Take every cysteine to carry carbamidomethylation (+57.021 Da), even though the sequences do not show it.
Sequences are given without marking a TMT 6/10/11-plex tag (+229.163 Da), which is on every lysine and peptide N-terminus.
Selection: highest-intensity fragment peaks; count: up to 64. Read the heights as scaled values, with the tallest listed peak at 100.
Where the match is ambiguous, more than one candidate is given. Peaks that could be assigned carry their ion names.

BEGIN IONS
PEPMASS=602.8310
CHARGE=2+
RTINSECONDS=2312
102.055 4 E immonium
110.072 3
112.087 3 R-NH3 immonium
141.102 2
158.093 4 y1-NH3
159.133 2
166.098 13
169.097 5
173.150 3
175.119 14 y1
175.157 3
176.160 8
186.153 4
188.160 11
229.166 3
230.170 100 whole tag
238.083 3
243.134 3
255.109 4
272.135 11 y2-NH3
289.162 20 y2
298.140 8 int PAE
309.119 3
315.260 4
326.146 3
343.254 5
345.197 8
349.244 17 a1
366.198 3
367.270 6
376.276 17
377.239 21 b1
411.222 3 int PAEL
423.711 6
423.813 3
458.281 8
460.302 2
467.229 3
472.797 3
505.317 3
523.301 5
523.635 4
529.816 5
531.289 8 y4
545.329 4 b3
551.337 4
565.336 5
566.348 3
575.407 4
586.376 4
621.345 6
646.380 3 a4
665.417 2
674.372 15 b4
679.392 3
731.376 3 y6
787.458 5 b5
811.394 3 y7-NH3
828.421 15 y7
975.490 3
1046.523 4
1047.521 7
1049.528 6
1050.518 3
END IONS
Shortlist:
1. FPAELENR 99%
PTMs: only the fixed ones; Monoisotopic mass: 1203.6451 Da; Mass error: +2.0 ppm; Bonds covered: 7 of 7; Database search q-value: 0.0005; Organism: Mus musculus; Observed mass: 1203.647 Da; Order not shown by the fragments: none

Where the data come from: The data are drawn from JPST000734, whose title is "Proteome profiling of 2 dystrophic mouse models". Sampled organism(s): Mus musculus. Experimental condition: strain: C57BL/6 background; material: tibialis anterior muscle; health: mixed: healthy and Duchenne muscular dystrophy models; time: 80 weeks of age; multiplexed genotypes: wild type, mdx, mdx52 (3 mice each); fraction: IEF fraction 48. Proteolytic enzyme: trypsin. Recorded with HCD fragmentation (instrument: Q Exactive).